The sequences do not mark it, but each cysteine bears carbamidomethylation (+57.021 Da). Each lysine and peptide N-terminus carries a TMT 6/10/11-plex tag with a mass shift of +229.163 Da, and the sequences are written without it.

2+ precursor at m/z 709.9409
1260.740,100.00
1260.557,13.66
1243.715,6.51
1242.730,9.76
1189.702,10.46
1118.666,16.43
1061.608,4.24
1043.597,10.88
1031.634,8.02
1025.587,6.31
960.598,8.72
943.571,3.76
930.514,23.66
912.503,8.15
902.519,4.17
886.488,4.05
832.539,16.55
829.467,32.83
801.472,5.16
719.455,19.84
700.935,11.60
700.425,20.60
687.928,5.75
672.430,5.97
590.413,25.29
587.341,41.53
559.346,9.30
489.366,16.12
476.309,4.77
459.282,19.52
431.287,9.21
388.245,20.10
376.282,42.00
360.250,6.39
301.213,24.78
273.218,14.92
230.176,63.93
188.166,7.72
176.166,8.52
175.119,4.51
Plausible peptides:
- ASAQLETIK, 99%
PTMs: only the fixed ones
Molecular formula: C57[13C]8H113N13[15N]2O19
Monoisotopic mass: 1417.8546 Da
Precursor error: +8.9 ppm
Explained intensity: 64%
Bond coverage: 8 of 8
Protein match: Phosphoenolpyruvate-protein phosphotransferase (ptsI, P08839)
Residues: 50-58
Taxon: Escherichia coli
Precursor neutral mass: 1417.867 Da
Residues the ladder does not order: none
Labelled peaks:
m/z 376.282: y1
m/z 587.341: b4
m/z 829.467: b6
m/z 590.413: y3
m/z 301.213: b1
m/z 930.514: b7
m/z 700.425: b5
m/z 388.245: b2
m/z 719.455: y4
m/z 459.282: b3
m/z 832.539: y5
m/z 1118.666: y8
m/z 489.366: y2
m/z 273.218: a1
m/z 700.935: p-H2O++
m/z 1043.597: b8
m/z 559.346: a4
m/z 431.287: a3
m/z 960.598: y6
m/z 912.503: b7-H2O
m/z 1031.634: y7
m/z 360.250: a2
m/z 1025.587: b8-H2O
m/z 672.430: a5
m/z 801.472: a6
m/z 902.519: a7
m/z 943.571: y6-NH3

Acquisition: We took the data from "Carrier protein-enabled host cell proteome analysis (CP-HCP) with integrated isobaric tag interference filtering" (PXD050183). The origin of the sample is Escherichia coli. The sample: strain: DH5-alpha; material: cell lysate digest; medium: LB broth. The peptides result from digestion with trypsin. The measurements used Orbitrap Fusion as the mass spectrometer and HCD for fragmentation.